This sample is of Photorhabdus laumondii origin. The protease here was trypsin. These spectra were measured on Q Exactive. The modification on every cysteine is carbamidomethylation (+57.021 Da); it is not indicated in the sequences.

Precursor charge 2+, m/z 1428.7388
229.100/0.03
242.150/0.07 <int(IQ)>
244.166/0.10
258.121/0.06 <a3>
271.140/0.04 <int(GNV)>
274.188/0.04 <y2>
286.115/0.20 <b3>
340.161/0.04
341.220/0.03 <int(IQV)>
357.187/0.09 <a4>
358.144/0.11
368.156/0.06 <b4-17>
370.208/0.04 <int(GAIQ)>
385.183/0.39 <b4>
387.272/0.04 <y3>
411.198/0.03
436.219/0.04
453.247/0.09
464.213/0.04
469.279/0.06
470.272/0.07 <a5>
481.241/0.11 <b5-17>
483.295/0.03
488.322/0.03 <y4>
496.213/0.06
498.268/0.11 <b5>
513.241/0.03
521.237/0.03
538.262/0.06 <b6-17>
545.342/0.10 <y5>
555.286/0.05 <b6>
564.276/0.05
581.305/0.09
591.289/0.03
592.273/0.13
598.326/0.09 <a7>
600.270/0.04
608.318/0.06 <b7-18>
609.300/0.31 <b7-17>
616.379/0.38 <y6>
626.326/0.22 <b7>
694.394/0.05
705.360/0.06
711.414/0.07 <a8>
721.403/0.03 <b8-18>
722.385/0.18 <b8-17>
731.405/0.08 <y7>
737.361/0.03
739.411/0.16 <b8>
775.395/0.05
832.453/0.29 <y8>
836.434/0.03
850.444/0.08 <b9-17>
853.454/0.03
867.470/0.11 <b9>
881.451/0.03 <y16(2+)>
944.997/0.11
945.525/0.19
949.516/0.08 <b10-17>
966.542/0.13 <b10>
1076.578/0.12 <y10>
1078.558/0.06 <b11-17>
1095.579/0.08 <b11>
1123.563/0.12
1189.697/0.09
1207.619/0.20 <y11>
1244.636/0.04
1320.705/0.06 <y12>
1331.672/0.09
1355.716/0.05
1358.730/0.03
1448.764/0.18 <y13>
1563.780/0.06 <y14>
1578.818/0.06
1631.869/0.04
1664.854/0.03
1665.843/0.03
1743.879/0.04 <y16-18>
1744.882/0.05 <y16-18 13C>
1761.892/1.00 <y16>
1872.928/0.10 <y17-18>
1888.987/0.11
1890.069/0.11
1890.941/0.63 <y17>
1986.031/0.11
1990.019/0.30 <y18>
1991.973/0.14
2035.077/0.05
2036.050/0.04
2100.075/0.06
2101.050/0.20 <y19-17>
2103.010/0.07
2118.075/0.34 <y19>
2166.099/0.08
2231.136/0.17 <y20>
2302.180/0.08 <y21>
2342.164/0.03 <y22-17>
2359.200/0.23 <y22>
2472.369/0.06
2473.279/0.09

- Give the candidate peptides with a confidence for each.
  NGNVIGAIQVEPTDQIMMITDAGTLVR
ID confidence: confident, 99%

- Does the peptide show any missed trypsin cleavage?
  No missed cleavages.

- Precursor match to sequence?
  Since the calculated m/z is 1428.7333, the error works out to +3.8 ppm.